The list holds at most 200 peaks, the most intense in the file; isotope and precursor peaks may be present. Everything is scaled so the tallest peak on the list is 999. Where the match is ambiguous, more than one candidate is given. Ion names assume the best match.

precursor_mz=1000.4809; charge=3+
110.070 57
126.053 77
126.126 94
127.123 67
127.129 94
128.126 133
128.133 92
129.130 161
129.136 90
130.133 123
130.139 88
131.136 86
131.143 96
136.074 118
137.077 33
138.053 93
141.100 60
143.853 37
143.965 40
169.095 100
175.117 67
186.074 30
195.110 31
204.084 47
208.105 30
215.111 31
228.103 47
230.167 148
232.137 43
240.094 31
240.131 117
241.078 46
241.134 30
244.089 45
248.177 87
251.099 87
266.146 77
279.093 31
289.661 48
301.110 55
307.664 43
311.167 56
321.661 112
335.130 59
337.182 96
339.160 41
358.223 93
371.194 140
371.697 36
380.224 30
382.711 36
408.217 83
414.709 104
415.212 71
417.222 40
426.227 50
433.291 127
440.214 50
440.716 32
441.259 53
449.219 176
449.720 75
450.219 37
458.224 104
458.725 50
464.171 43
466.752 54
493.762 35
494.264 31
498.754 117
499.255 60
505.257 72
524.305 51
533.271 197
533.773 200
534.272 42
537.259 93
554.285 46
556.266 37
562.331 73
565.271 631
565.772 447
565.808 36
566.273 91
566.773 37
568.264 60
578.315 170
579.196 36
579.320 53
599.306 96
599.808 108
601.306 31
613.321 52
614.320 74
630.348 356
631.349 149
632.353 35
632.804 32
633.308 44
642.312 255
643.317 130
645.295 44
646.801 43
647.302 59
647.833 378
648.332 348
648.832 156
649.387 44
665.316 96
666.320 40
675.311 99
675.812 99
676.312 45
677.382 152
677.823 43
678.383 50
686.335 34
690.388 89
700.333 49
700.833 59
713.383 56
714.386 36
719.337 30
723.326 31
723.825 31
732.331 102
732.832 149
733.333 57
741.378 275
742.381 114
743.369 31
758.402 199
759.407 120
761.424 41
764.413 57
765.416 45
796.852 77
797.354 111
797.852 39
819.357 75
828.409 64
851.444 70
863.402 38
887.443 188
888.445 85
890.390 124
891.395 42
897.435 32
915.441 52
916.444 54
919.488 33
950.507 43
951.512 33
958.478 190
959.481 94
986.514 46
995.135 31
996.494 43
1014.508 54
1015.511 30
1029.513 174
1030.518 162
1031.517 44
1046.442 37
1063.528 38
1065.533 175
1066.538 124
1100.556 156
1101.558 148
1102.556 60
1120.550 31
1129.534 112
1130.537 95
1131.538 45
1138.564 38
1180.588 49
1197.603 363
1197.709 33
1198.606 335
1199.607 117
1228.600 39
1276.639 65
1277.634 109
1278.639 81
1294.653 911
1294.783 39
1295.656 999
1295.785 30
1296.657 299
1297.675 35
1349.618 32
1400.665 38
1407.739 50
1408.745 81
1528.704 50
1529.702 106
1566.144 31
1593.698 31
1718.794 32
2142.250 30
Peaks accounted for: 175.117 = y1, 232.137 = y2, 630.348 = y6, 758.402 = y7, 887.443 = y8, 958.478 = y9, 1029.513 = y10, 1100.556 = y11, 1197.603 = y12, 599.306 = y12 2+, 1294.653 = y13, 647.833 = y13 2+, 1407.739 = y14, 358.223 = b1, 505.257 = b2, 642.312 = b3, 321.661 = b3 2+, 741.378 = b4, 371.194 = b4 2+, 828.409 = b5, 414.709 = b5 2+, 915.441 = b6, 458.224 = b6 2+, 1014.508 = b7, 1129.534 = b8, 565.271 = b8 2+, 646.801 = b9 2+, 1349.618 = b10, 675.311 = b10 2+, 732.331 = b11 2+, 796.852 = b12 2+, 215.111 = y2-NH3, 613.321 = y6-NH3, 1276.639 = y13-H2O, 1277.634 = y13-NH3, 441.259 = b2-CH4SO, 578.315 = b3-CH4SO, 677.382 = b4-CH4SO, 764.413 = b5-CH4SO, 851.444 = b6-CH4SO, 897.435 = b6-H2O, 449.219 = b6-H2O 2+, 950.507 = b7-CH4SO, 996.494 = b7-H2O, 498.754 = b7-H2O 2+, 1065.533 = b8-CH4SO, 556.266 = b8-H2O 2+, 1228.600 = b9-CH4SO, 723.326 = b11-H2O 2+, 1528.704 = b12-CH4SO, 614.320 = a3, 713.383 = a4, 986.514 = a7, 141.100 = int. PA-CO, 169.095 = int. PA, 195.110 = int. PP, 240.131 = int. PAA, 244.089 = int. NE, 251.099 = int. DY-CO, 266.146 = int. PPA, 279.093 = int. DY, 301.110 = int. GNE, 311.167 = int. PAAA, 335.130 = int. YGN, 337.182 = int. PPAA, 408.217 = int. PPAAA, 464.171 = int. YGNE, 537.259 = int. PPAAAE, 568.264 = int. PAAAEQ, 110.070 = immonium H, 136.074 = immonium Y, 230.167 = intact tag, 126.126 = reporter, 127.123 = reporter, 127.129 = reporter, 128.126 = reporter, 128.133 = reporter, 129.130 = reporter, 129.136 = reporter, 130.133 = reporter, 130.139 = reporter, 131.136 = reporter, 131.143 = reporter, 137.077 = immonium Y M+1, 241.134 = int. PAA M+1, 371.697 = b4 2+ M+1, 415.212 = b5 2+ M+1, 449.720 = b6-H2O 2+ M+1, 450.219 = b6-H2O 2+ M+2, 458.725 = b6 2+ M+1, 499.255 = b7-H2O 2+ M+1, 565.772 = b8 2+ M+1, 566.273 = b8 2+ M+2, 566.773 = b8 2+ M+3, 579.320 = b3-CH4SO M+1, 599.808 = y12 2+ M+1, 631.349 = y6 M+1, 632.353 = y6 M+2, 643.317 = b3 M+1, 647.302 = b9 2+ M+1, 648.332 = y13 2+ M+1, 648.832 = y13 2+ M+2, 675.812 = b10 2+ M+1, 676.312 = b10 2+ M+2, 678.383 = b4-CH4SO M+1, 714.386 = a4 M+1, 723.825 = b11-H2O 2+ M+1, 732.832 = b11 2+ M+1, 733.333 = b11 2+ M+2, 742.381 = b4 M+1, 759.407 = y7 M+1, 765.416 = b5-CH4SO M+1, 797.354 = b12 2+ M+1, 797.852 = b12 2+ M+2, 888.445 = y8 M+1, 916.444 = b6 M+1, 951.512 = b7-CH4SO M+1, 959.481 = y9 M+1, 1015.511 = b7 M+1, 1030.518 = y10 M+1, 1031.517 = y10 M+2, 1066.538 = b8-CH4SO M+1, 1101.558 = y11 M+1, 1102.556 = y11 M+2, 1130.537 = b8 M+1, 1131.538 = b8 M+2, 1198.606 = y12 M+1, 1199.607 = y12 M+2, 1278.639 = y13-NH3 M+1, 1295.656 = y13 M+1, 1296.657 = y13 M+2, 1408.745 = y14 M+1
Best candidate: (tmt)-QM(ox)HVSSVDYGNELPPAAAEQPTSIGR
Posterior probability: 99%
Modified residues: a TMT 6/10/11-plex tag on the N-terminus and oxidation on M2
Elemental formula: C125[13C]4H204N35[15N]O44S
Precursor error: -14.9 ppm
Organism: Mus musculus
Neutral mass: 2998.421 Da
Residues the ladder does not order: P21-I24

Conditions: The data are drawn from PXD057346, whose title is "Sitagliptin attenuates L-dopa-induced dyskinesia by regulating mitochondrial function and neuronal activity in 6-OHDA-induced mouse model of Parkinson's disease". Species of origin: Mus musculus. Experimental condition: run type: fraction series; material: striatum; mixed conditions: vehicle + L-dopa and sitagliptin + L-dopa; fraction: fraction 01. Digestion enzyme: trypsin. Instrument: Orbitrap Exploris 240, HCD.